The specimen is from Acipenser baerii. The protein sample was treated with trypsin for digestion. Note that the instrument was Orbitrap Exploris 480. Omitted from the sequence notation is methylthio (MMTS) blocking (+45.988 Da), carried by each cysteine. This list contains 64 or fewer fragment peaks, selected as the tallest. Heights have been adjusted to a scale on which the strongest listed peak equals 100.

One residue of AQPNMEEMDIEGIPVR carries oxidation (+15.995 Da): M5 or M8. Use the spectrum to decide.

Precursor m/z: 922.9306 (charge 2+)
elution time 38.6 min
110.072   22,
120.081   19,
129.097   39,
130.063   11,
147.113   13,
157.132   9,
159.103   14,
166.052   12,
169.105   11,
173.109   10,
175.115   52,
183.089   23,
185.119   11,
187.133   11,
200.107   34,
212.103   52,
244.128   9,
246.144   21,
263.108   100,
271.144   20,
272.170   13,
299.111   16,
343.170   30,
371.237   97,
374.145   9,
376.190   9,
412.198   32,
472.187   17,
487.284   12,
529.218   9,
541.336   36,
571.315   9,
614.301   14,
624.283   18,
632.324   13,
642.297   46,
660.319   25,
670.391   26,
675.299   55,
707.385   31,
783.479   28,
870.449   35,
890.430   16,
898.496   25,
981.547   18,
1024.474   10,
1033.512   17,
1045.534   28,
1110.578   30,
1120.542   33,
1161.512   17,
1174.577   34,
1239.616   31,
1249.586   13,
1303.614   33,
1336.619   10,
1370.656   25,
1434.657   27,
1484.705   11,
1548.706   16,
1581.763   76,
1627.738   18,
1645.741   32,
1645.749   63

M8 is the site: AQPNMEEM(+15.99)DIEGIPVR. Looking at y9 at 1045.534, y10 at 1174.577 and y11 at 1303.614, the match is with M8, not with M5.

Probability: 99%
Fragment ions:
- 371.237: y3
- 472.187: int(PNME)
- 541.336: y5
- 670.391: y6
- 783.479: y7
- 898.496: y8
- 1045.534: y9
- 1110.578: y10-CH4SO
- 1174.577: y10
- 1239.616: y11-CH4SO
- 1303.614: y11
- 1370.656: y12-CH4SO
- 1434.657: y12
- 1484.705: y13-CH4SO
- 1548.706: y13
- 1581.763: y14-CH4SO
- 1627.738: y14-H2O
- 1645.749: y14